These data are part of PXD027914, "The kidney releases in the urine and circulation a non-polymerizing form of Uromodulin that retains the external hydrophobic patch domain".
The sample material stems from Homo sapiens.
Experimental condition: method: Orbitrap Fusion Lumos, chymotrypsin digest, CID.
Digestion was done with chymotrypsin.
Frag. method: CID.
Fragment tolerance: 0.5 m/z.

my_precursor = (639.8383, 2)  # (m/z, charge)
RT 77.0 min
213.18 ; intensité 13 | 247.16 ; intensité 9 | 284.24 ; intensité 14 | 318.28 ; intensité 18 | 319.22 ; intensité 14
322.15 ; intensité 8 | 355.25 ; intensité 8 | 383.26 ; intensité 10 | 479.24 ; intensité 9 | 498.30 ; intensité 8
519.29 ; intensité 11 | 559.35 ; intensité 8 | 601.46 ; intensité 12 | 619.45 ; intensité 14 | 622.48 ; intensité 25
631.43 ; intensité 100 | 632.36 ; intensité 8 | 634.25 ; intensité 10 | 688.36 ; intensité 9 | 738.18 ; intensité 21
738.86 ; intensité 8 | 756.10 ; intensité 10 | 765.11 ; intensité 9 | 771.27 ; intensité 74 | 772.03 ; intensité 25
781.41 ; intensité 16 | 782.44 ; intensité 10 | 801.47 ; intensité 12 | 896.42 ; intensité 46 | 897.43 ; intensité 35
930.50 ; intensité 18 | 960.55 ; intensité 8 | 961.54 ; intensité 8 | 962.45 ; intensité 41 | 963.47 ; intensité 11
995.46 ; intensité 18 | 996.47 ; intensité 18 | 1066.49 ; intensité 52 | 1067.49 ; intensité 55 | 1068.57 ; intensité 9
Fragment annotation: 1066.49 is y10, 896.42 is y8, 995.46 is y9, 781.41 is y7, 284.24 is b3, 319.22 is y3, 213.18 is b2, 519.29 is y5, 634.25 is y6, 782.44 is y7 isotope, 383.26 is b4, 960.55 is b9, 355.25 is a4, 498.30 is b5
Suggested sequence: IVAVDFDSISGR - 0.99
Modified residues: none | Elemental formula: C56H91N15O19 | Theoretical neutral mass: 1277.6616 Da | Bond coverage: 7 of 11 | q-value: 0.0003 | From protein: Low-density lipoprotein receptor-related protein 2 (LRP2, P98164) | Protein positions: 1468-1479 | Neutral mass: 1277.662 Da